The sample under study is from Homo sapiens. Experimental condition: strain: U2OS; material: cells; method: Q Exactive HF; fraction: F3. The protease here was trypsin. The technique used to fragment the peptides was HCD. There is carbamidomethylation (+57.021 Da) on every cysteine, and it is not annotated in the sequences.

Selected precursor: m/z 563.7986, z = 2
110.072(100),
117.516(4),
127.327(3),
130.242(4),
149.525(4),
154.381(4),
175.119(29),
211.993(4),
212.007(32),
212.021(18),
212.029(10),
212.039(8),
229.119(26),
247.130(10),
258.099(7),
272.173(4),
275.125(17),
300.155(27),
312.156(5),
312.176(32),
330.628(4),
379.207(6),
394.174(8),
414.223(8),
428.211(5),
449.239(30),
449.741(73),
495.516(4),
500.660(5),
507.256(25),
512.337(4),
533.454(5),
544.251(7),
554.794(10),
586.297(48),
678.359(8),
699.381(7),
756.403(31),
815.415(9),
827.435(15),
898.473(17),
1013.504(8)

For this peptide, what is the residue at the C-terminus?
The residue is arginine (R).

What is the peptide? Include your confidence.
LDAAGLHHHR (prob. 99%)

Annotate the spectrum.
imm. H (110.07); y1 (175.12); b2 (229.12); int(HH-CO) (247.13); int(HH) (275.13); b3 (300.16); y2 (312.18); int(AGLH) (379.21); y7++ (414.22); b5 (428.21); y3 (449.24); y8++ (449.74); y9++ (507.26); precursor-H2O++ (554.79); y4 (586.30); b7 (678.36); y5 (699.38); y6 (756.40); b8 (815.42); y7 (827.44); y8 (898.47); y9 (1013.50)

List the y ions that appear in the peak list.
y1, y2, y3, y4, y5, y6, y7, y8 and y9.

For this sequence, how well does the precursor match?
Calc. m/z 563.7969, error +3.1 ppm.